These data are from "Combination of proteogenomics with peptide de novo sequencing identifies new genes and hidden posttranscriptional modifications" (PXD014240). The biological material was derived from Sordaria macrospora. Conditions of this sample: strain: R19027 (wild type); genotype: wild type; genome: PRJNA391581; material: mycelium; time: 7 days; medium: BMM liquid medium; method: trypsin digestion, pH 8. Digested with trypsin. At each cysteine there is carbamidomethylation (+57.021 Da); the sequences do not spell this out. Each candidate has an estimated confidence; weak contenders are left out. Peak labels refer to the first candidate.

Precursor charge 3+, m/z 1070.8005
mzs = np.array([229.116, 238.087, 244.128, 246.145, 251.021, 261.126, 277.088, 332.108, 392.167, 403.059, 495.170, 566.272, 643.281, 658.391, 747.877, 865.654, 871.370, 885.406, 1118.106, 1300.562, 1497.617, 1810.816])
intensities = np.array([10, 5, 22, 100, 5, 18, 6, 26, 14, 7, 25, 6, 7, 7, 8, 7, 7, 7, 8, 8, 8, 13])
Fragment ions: 246.145 -> y2, 261.126 -> b2, 392.167 -> b3, 229.116 -> y2-17, 332.108 -> internal-SED, 495.170 -> internal-YSED
Shortlist:
* IM(+15.99)MYSEILDYHNVEASGQMEYSEDIVQ, 0.55
* none of these, 0.45
Neutral mass: 3209.380 Da